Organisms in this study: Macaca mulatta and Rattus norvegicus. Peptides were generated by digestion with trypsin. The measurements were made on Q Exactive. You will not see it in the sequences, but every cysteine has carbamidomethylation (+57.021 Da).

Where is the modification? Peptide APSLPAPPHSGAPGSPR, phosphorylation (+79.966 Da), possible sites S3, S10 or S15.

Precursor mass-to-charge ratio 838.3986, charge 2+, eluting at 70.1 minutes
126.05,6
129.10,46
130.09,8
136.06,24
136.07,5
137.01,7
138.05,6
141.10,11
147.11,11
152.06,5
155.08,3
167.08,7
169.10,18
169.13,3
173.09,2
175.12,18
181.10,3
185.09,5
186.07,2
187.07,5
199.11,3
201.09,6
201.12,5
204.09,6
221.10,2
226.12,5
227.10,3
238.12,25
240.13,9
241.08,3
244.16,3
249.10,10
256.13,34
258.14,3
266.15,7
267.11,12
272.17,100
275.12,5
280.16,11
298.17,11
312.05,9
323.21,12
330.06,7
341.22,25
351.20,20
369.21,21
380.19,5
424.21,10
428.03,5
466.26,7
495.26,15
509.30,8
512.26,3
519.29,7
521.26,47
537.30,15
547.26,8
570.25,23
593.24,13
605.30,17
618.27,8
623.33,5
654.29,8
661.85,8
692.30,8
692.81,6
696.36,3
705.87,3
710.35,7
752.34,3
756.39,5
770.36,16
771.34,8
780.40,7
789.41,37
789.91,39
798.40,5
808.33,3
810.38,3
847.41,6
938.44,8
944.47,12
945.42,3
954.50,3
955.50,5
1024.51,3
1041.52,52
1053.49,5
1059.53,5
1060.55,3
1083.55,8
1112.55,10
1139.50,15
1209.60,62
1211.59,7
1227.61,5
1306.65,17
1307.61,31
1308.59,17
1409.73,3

Putting the modification on S15 matches y(5) at 593.24, b(10) at 955.50 and b(12) at 1083.55; putting it on S10 does not. The modification must be on S15, not on S3, to fit b(3) at 256.13, b(4) at 369.21 and y(11)^2+ at 570.25. The modification is on S15: APSLPAPPHSGAPGS(+79.97)PR.

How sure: confident
Fragment assignments: 272.17 (y(2)) | 1209.60 (y(13)-H3PO4) | 1041.52 (y(11)-H3PO4) | 521.26 (y(11)-H3PO4^2+) | 789.91 (prec-H3PO4^2+ M+1) | 789.41 (prec-H3PO4^2+) | 256.13 (b(3)) | 238.12 (b(3)-H2O) | 341.22 (a(4)) | 570.25 (y(11)^2+) | 369.21 (b(4)) | 351.20 (b(4)-H2O) | 175.12 (y(1)) | 169.10 (b(2)) | 605.30 (y(13)-H3PO4^2+) | 1306.65 (b(15)-H3PO4) | 1139.50 (y(11)) | 537.30 (b(6)) | 495.26 (y(5)-H3PO4) | 593.24 (y(5)) | 944.47 (y(10)-H3PO4) | 141.10 (a(2)) | 298.17 (PSL internal) | 280.16 (PSL-H2O internal) | 424.21 (y(9)-H3PO4^2+) | 1112.55 (y(12)-H3PO4) | 1083.55 (b(12)) | 661.85 (y(14)-H3PO4^2+) | 509.30 (a(6)) | 547.26 (PPHSGA internal) | 654.29 (y(13)^2+) | 519.29 (b(6)-H2O) | 710.35 (y(8)-H3PO4) | 266.15 (PAP internal) | 466.26 (b(5)) | 167.08 (PS-H2O internal) | 847.41 (y(9)-H3PO4) | 185.09 (PS internal) | 226.12 (GAP internal) | 955.50 (b(10)) | 623.33 (y(7)-H3PO4) | 201.12 (SL internal) | 1409.73 (y(15)-H3PO4) | 155.08 (PG internal) | 808.33 (y(8))